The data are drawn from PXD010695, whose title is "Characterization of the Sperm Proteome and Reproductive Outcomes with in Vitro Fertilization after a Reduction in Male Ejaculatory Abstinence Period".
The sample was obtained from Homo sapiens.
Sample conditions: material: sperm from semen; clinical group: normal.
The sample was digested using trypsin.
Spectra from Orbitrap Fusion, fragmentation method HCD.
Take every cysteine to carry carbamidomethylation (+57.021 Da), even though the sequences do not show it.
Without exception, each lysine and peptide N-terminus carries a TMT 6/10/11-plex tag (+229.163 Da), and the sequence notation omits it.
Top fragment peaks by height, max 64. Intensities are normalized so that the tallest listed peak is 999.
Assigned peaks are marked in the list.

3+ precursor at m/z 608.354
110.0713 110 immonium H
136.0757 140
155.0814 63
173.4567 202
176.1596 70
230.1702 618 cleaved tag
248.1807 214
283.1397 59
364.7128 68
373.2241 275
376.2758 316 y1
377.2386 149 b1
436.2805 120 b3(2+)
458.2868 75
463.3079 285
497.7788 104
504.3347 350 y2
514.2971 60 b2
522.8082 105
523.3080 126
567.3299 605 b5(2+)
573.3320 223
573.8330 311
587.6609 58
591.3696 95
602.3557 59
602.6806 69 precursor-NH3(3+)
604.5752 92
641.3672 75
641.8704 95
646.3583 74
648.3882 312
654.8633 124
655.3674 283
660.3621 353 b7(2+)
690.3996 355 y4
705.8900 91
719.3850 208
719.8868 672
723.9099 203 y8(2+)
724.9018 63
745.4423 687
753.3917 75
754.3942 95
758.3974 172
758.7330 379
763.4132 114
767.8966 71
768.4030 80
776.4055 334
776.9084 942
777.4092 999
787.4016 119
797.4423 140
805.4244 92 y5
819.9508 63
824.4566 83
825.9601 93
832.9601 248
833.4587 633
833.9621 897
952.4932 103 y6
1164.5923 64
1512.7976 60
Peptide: FHKFDADQK
Match probability: 0.99
Elemental formula: C76[13C]12H134N17[15N]3O21
Calculated mass: 1822.0346 Da
Matched intensity: 24%
Backbone bonds with an ion: 7 of 8
Protein match: Glycerol-3-phosphate dehydrogenase, mitochondrial (GPD2, P43304)
Residues: 632-640
Organism: Homo sapiens
Measured neutral mass: 1822.040 Da